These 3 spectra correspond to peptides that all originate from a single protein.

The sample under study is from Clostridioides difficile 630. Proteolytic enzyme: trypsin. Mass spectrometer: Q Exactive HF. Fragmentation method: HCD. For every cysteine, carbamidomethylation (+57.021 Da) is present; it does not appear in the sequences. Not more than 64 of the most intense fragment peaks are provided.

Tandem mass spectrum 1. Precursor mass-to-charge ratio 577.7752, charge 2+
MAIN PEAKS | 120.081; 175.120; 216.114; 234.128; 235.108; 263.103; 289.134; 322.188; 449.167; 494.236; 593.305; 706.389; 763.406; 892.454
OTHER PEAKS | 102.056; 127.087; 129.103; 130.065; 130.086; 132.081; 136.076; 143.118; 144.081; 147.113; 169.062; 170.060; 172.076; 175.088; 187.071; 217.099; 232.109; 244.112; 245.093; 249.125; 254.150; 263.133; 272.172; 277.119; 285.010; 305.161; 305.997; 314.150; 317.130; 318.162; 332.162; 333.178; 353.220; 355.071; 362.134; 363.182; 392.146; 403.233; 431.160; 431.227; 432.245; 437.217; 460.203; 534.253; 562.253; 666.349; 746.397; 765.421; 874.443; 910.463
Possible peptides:
1. DFEGIVGDFR | 99%
Fragment assignments:
* 102.06 = imm E
* 120.08 = imm F
* 169.06 = internal-EG-H2O
* 175.12 = y1
* 187.07 = internal-EG
* 235.11 = a2
* 245.09 = b2-H2O
* 249.13 = internal-FE-CO
* 263.10 = b2
* 277.12 = internal-FE
* 305.16 = y2-NH3
* 322.19 = y2
* 392.15 = b3
* 431.16 = b4-H2O
* 437.22 = y3
* 449.17 = b4
* 494.24 = y4
* 534.25 = a5
* 562.25 = b5
* 593.31 = y5
* 706.39 = y6
* 763.41 = y7
* 874.44 = y8-H2O
* 892.45 = y8

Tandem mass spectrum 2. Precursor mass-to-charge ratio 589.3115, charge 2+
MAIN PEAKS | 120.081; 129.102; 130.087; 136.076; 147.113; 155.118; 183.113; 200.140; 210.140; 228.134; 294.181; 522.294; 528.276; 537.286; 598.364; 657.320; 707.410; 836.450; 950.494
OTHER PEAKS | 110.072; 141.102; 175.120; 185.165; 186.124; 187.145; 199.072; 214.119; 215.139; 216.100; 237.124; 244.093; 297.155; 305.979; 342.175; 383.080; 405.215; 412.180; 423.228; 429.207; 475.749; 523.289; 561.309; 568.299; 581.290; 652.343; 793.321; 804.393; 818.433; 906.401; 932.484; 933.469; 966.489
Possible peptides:
1. NINEGKVEFK | 99%
Fragment assignments:
* 120.08 = imm F
* 129.10 = y1-H2O
* 130.09 = y1-NH3
* 147.11 = y1
* 186.12 = internal-GK
* 200.14 = a2
* 228.13 = b2
* 244.09 = internal-NE
* 294.18 = y2
* 342.18 = b3
* 405.22 = y3-H2O
* 423.23 = y3
* 429.21 = internal-NEGK
* 475.75 = y8 2+
* 522.29 = y4
* 523.29 = y9-H2O 2+
* 707.41 = y6
* 818.43 = y7-H2O
* 836.45 = y7
* 932.48 = y8-H2O
* 933.47 = y8-NH3
* 950.49 = y8

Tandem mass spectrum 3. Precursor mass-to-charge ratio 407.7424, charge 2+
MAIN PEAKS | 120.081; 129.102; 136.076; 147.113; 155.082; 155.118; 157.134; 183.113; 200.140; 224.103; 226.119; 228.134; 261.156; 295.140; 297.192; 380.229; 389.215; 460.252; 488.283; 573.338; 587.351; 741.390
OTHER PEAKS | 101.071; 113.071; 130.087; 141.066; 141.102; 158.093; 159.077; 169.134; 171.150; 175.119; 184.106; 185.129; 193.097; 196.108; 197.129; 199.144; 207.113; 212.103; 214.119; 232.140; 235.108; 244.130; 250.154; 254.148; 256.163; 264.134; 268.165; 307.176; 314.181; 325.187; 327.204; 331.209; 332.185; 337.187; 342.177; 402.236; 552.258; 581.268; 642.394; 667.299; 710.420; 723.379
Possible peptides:
1. NIVVGANK | 95%
Fragment assignments:
* 129.10 = y1-H2O
* 130.09 = y1-NH3
* 147.11 = y1
* 200.14 = a2
* 228.13 = b2
* 244.13 = y2-NH3
* 256.16 = internal-VVG
* 261.16 = y2
* 314.18 = y3-H2O
* 327.20 = b3
* 342.18 = internal-VGAN
* 389.22 = y4
* 488.28 = y5
* 587.35 = y6

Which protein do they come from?
Proline--tRNA ligase 1 (proS1, Q18CD2).

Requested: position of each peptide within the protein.
NIVVGANK (354-361), DFEGIVGDFR (374-383), NINEGKVEFK (531-540).

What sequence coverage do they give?
5% of the protein: 28 of 571 residues.